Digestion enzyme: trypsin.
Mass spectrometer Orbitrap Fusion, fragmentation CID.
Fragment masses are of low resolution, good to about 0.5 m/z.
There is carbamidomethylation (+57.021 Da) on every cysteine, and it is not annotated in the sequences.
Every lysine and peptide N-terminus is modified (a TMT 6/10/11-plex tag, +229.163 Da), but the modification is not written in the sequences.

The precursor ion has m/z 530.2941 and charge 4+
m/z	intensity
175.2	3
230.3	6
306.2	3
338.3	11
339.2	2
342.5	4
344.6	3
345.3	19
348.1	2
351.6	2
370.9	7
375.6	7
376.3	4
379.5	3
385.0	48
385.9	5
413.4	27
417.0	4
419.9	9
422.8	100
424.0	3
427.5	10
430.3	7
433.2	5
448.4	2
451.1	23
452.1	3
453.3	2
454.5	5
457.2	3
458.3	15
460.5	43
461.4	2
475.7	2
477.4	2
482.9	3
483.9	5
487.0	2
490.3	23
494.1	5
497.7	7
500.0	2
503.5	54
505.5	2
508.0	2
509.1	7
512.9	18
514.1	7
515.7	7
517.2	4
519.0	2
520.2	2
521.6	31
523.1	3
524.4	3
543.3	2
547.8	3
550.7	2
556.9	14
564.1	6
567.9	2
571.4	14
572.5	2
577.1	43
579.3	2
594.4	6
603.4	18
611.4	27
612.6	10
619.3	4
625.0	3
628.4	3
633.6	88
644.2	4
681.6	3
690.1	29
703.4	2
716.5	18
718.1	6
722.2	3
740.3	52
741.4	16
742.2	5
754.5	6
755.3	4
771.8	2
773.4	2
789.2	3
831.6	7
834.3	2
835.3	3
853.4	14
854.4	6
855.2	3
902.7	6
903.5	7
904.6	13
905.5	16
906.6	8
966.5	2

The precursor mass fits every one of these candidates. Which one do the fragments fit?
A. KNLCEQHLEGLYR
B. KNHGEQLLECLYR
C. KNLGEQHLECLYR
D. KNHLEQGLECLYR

Select B (KNHGEQLLECLYR).

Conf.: very strong
Marked peaks: y1 at 175.2, y2 at 338.3, b6+++ at 385.0, b3++ at 419.9, b7+++ at 422.8, y6++ at 427.5, y3 at 451.1, y3 iso1 at 452.1, b8+++ at 460.5, b9+++ at 503.5, b5++ at 512.9, b10+++ at 556.9, b6++ at 577.1, y9-H2O++ at 603.4, y4 at 611.4, y9++ at 612.6, b7++ at 633.6, b8++ at 690.1, y5 at 740.3, y5 iso1 at 741.4, y6 at 853.4, y6 iso1 at 854.4, y7 at 966.5